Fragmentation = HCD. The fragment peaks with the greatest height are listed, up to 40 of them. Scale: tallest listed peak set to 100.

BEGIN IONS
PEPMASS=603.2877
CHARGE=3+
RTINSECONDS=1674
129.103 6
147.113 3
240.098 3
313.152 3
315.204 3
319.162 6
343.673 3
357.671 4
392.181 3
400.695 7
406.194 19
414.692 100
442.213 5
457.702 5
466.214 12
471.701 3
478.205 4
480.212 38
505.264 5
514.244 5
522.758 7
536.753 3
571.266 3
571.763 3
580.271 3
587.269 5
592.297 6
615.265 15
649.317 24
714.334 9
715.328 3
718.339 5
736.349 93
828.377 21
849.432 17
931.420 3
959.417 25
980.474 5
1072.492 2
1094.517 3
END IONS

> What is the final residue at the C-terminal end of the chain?
Lysine, symbol K.

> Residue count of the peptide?
Residues: 17.

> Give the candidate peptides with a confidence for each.
* (-17.03)-QQTHHVNMISGSVSGDK (high, 99%)

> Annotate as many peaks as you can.
147.113: y1, 319.162: y3, 406.194: y4, 505.264: y5, 592.297: y6, 649.317: y7, 736.349: y8, 849.432: y9, 980.474: y10, 1094.517: y11, 240.098: b2, 478.205: b4, 615.265: b5, 714.334: b6, 357.671: b6^2+, 828.377: b7, 414.692: b7^2+, 959.417: b8, 480.212: b8^2+, 1072.492: b9, 536.753: b9^2+, 580.271: b10^2+, 129.103: y1-18, 718.339: y8-18, 471.701: b8-17^2+, 571.266: b10-18^2+, 571.763: b10-17^2+, 313.152: a3, 587.269: a5, 931.420: a8

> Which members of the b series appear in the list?
b2, b4, b5, b6, b7, b8, b9 and b10.

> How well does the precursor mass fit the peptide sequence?
The calculated m/z equals 603.2846; accordingly, the error equals +5.2 ppm.

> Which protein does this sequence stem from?
Zinc finger protein Pegasus (IKZF5, Q9H5V7), residues 21 to 37.

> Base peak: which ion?
That's b7^2+ at m/z 414.692, in other words the first 7 residues (QQTHHVN), charge 2+.